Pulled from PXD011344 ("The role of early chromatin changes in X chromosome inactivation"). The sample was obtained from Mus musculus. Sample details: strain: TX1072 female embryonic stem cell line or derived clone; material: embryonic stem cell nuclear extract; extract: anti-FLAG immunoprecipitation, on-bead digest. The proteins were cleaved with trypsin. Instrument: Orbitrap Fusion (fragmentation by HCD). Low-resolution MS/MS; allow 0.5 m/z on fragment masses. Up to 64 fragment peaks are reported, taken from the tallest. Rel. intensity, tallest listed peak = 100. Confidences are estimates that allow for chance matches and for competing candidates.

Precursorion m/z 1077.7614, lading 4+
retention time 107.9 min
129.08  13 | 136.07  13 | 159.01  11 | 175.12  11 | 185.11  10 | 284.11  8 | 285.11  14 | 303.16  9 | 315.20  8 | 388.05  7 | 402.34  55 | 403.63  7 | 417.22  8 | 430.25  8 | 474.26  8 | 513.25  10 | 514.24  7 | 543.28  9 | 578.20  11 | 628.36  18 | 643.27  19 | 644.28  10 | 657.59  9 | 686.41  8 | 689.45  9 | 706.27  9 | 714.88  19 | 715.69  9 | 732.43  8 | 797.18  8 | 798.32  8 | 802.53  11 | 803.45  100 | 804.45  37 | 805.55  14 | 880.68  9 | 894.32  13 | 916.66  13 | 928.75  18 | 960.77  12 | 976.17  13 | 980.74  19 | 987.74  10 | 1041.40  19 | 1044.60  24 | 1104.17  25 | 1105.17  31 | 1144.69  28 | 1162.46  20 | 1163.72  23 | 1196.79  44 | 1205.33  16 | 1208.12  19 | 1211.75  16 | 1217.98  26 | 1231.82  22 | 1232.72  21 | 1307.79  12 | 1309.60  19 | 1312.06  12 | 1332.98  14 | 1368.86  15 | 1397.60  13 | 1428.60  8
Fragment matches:
175.12 y1 +R
303.16 y2 +Q
578.20 y4 +FQ
706.27 y5 +Q
803.45 y6 +P
402.34 y6++
916.66 y7 +I
1044.60 y8 +Q
1428.60 y12
714.88 y12++
285.11 b2 +FH
894.32 b7
1196.79 b20++
798.32 b20+++
1332.98 b24++
960.77 b26+++ +QS
136.07 immonium Y
159.01 immonium W
804.45 y6 isotope
Best hit: FHSTYEELTGWLREAEEELAASGGQSPTGEQIPQFQQR as its M+1 isotope
Certainty: outside chance, 20%
Alternatives: FHSTYEELTGWLR(+0.98)EAEEELAASGGQSPTGEQIPQFQQR [outside chance, 15%]
Measured neutral mass: 4307.016 Da (M+1 peak)